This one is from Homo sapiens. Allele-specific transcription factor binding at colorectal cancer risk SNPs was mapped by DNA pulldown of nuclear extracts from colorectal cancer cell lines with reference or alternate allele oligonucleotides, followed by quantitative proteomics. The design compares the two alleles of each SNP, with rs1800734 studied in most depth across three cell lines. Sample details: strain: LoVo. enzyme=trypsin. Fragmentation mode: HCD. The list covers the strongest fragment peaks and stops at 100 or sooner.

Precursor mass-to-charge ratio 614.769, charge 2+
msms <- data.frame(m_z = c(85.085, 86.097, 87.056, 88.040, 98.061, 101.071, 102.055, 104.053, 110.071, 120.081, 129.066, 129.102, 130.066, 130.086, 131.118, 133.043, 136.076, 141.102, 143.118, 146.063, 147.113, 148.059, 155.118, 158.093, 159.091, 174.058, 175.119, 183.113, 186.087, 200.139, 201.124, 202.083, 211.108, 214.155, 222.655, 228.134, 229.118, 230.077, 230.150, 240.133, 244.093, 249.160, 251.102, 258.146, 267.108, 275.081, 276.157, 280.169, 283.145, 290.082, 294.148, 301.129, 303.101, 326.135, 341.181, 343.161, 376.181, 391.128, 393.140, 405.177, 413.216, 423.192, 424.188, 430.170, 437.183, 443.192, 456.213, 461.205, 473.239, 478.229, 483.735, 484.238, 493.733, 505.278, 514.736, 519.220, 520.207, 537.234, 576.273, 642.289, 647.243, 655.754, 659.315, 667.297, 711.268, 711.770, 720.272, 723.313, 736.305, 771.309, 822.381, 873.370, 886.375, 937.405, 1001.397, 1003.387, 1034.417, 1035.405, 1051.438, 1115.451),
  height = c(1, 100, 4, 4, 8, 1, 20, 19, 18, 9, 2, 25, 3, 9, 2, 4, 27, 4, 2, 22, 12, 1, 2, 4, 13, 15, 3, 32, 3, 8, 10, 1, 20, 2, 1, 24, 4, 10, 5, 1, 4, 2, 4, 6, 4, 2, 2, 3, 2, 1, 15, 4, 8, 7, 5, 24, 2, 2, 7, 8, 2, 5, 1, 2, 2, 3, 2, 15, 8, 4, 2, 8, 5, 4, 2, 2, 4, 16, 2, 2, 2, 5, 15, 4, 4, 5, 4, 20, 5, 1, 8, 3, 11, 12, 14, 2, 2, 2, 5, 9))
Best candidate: LNDYWNEM(ox)K (confidence 99%)
Modified residues: oxidation on M8 | Explained intensity: 62% | Bonds covered: 8 of 8 | Source protein: MORC family CW-type zinc finger protein 3 (MORC3, Q14149) | Neutral mass: 1227.523 Da
Assigned peaks: 86.097 immonium L/I | 136.076 immonium Y | 129.102 y1-18 | 343.161 b3 | 228.134 b2 | 211.108 b2-17 | 723.313 y5 | 102.055 immonium E | 104.053 immonium M | 537.234 y4 | 659.315 y5-64 | 294.148 y2 | 1001.397 y7 | 159.091 immonium W | 147.113 y1 | 937.405 y7-64 | 886.375 y6 | 230.077 internal-ND | 130.086 y1-17 | 1115.451 y8 | 405.177 y3-18 | 822.381 y6-64 | 200.139 a2 | 326.135 b3-17 | 393.140 internal-NDY | 423.192 y3 | 230.150 y2-64 | 87.056 immonium N | 520.207 y4-17 | 301.129 internal-WN | 244.093 internal-NE | 88.040 immonium D | 430.170 internal-WNE | 391.128 internal-NEM(ox) | 519.220 y4-18 | 202.083 internal-ND-28